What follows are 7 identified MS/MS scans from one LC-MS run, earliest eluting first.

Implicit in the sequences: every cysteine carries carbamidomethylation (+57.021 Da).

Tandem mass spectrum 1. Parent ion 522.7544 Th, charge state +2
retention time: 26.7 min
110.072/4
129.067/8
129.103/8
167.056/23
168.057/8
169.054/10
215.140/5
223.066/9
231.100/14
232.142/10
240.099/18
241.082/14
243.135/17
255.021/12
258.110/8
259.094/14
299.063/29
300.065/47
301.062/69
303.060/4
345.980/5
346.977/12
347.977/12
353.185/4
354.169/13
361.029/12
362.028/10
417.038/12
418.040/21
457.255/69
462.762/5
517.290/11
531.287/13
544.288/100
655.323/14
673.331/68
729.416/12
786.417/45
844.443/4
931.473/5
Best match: EQ[Deamidated]LESPQGR
Estimated probability: 0.95
Could also be: EQLESPQGR picked at isotope +1 (0.05)
Either deamidation, or the instrument picked a heavier isotope.
Neutral mass: 1043.494 Da
Marked peaks (first sequence): internal Q[Deamidated]L-CO at 215.140 | a(2) at 231.100 | y(2) at 232.142 | b(2)-H2O at 241.082 | internal Q[Deamidated]L at 243.135 | b(2) at 259.094 | b(3)-H2O at 354.169 | y(4) at 457.255 | y(5) at 544.288 | y(6)-H2O at 655.323 | y(6) at 673.331 | y(7) at 786.417

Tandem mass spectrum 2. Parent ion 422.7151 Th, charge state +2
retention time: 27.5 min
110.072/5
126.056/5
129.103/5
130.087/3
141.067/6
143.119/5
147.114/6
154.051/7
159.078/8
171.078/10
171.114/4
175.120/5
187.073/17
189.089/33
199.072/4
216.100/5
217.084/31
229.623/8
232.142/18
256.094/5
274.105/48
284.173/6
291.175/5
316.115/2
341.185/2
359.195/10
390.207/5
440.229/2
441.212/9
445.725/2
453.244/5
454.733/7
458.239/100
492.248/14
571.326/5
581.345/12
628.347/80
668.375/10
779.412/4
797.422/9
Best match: SQ[Deamidated]GLPEGR
Estimated probability: 0.99
Neutral mass: 843.416 Da
Marked peaks: internal GL-CO at 143.119 | internal Q[Deamidated]G-CO at 159.078 | internal GL at 171.114 | y(1) at 175.120 | internal Q[Deamidated]G at 187.073 | a(2) at 189.089 | b(2)-H2O at 199.072 | b(2) at 217.084 | y(4) 2+ at 229.623 | y(2) at 232.142 | b(3)-H2O at 256.094 | b(3) at 274.105 | y(4)-H2O at 440.229 | y(4)-NH3 at 441.212 | y(4) at 458.239 | y(5) at 571.326 | y(6) at 628.347

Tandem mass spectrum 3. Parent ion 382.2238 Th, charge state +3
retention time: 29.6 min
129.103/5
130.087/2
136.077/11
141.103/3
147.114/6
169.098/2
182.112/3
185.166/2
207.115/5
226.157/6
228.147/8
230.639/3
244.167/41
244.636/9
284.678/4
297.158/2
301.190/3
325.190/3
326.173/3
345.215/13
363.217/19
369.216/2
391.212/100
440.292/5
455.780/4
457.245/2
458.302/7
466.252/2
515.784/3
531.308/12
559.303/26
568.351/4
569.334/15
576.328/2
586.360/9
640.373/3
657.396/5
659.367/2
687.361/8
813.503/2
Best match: RAYPAQITPK
Estimated probability: 0.99
Neutral mass: 1143.650 Da
Marked peaks: y(1)-H2O at 129.103 | y(1)-NH3 at 130.087 | Y immonium at 136.077 | internal PA-CO at 141.103 | y(1) at 147.114 | internal PA at 169.098 | y(2)-H2O at 226.157 | b(2) at 228.147 | y(2) at 244.167 | b(4) 2+ at 244.636 | y(5)-H2O 2+ at 284.678 | internal PAQ at 297.158 | y(3) at 345.215 | a(3) at 363.217 | y(7)-NH3 2+ at 369.216 | b(3) at 391.212 | y(4)-H2O at 440.292 | y(4) at 458.302 | a(5) at 531.308 | b(5) at 559.303 | y(5)-H2O at 568.351 | y(5)-NH3 at 569.334 | y(5) at 586.360 | y(6)-NH3 at 640.373 | y(6) at 657.396 | a(6) at 659.367 | b(6) at 687.361

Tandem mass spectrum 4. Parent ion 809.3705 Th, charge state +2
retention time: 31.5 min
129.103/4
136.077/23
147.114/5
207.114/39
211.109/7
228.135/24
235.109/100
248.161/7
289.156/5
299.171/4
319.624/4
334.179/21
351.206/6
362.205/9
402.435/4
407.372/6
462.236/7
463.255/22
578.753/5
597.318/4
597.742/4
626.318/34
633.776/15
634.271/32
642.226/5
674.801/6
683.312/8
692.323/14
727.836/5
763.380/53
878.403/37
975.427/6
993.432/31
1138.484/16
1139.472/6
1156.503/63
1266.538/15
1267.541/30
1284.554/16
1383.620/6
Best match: YAVQYDN[Deamidated]HYTNTK
Estimated probability: 0.99
Neutral mass: 1616.726 Da
Marked peaks: y(1)-H2O at 129.103 | Y immonium at 136.077 | y(1) at 147.114 | a(2) at 207.114 | internal VQ at 228.135 | b(2) at 235.109 | y(2) at 248.161 | internal AVQ at 299.171 | b(3) at 334.179 | y(3) at 362.205 | b(4) at 462.236 | y(4) at 463.255 | y(9) 2+ at 578.753 | y(5) at 626.318 | y(10)-H2O 2+ at 633.776 | y(10)-NH3 2+ at 634.271 | y(11)-H2O 2+ at 683.312 | y(11) 2+ at 692.323 | y(12) 2+ at 727.836 | y(6) at 763.380 | y(7) at 878.403 | y(8)-H2O at 975.427 | y(8) at 993.432 | y(9)-H2O at 1138.484 | y(9)-NH3 at 1139.472 | y(9) at 1156.503 | y(10)-H2O at 1266.538 | y(10)-NH3 at 1267.541 | y(10) at 1284.554 | y(11) at 1383.620

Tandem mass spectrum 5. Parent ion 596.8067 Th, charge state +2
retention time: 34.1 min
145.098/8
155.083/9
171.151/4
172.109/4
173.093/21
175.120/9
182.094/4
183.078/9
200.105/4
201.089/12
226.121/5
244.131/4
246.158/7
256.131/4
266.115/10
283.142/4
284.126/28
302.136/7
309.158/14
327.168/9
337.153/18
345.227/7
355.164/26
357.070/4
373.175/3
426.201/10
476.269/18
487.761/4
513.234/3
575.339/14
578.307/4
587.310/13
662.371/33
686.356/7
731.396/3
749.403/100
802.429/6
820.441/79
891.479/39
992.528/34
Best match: Q[Deamidated]ATAASSVMVAR
Estimated probability: 0.99
Neutral mass: 1191.599 Da
Marked peaks: a(2) at 173.093 | y(1) at 175.120 | b(2)-H2O at 183.078 | b(2) at 201.089 | internal ATA-H2O at 226.121 | internal ATA at 244.131 | y(2) at 246.158 | b(3)-H2O at 284.126 | b(3) at 302.136 | y(3) at 345.227 | b(4)-H2O at 355.164 | b(4) at 373.175 | b(5)-H2O at 426.201 | y(4) at 476.269 | y(10)-H2O 2+ at 487.761 | b(6)-H2O at 513.234 | y(5) at 575.339 | y(6) at 662.371 | y(7)-H2O at 731.396 | y(7) at 749.403 | y(8)-H2O at 802.429 | y(8) at 820.441 | y(9) at 891.479 | y(10) at 992.528

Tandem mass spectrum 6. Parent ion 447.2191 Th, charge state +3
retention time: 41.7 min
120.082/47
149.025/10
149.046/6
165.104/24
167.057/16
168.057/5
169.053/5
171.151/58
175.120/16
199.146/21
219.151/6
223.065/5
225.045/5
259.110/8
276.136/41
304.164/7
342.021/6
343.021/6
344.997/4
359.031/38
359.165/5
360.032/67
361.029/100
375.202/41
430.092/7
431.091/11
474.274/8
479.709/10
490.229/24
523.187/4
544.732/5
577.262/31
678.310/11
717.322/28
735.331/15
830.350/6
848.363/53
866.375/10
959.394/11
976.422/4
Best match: VVFQMGTSDAER
Estimated probability: 0.99
Neutral mass: 1338.635 Da
Marked peaks: F immonium at 120.082 | a(2) at 171.151 | y(1) at 175.120 | b(2) at 199.146 | internal FQ at 276.136 | y(2) at 304.164 | y(7)-H2O 2+ at 359.165 | y(3) at 375.202 | b(4) at 474.274 | y(4) at 490.229 | y(5) at 577.262 | y(6) at 678.310 | y(7)-H2O at 717.322 | y(7) at 735.331 | y(8)-H2O at 848.363 | y(8) at 866.375 | y(9)-H2O at 976.422

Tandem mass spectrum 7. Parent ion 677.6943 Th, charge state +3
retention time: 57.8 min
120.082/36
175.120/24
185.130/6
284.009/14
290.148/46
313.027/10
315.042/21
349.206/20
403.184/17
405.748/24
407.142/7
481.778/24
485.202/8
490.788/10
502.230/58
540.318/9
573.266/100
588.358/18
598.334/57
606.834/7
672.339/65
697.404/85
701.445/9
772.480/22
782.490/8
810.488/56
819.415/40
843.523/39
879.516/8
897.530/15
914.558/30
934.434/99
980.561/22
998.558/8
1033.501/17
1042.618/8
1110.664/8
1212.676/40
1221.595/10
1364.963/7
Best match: RVVNEVLSTVDFVAPDDR
Estimated probability: 0.99
Neutral mass: 2030.061 Da
Marked peaks: F immonium at 120.082 | y(1) at 175.120 | y(2) at 290.148 | b(6) 2+ at 349.206 | internal STVD at 403.184 | b(7) 2+ at 405.748 | y(4)-NH3 at 485.202 | b(9)-H2O 2+ at 490.788 | y(4) at 502.230 | b(10)-H2O 2+ at 540.318 | y(5) at 573.266 | b(5) at 598.334 | b(11) 2+ at 606.834 | y(6) at 672.339 | b(6) at 697.404 | a(7) at 782.490 | b(7) at 810.488 | b(8)-H2O at 879.516 | b(8) at 897.530 | y(8) at 934.434 | b(9)-H2O at 980.561 | y(9) at 1033.501 | b(11) at 1212.676 | y(11) at 1221.595

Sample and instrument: The sample is from Homo sapiens. Proteolytic enzyme: trypsin. Method used for fragmentation: HCD.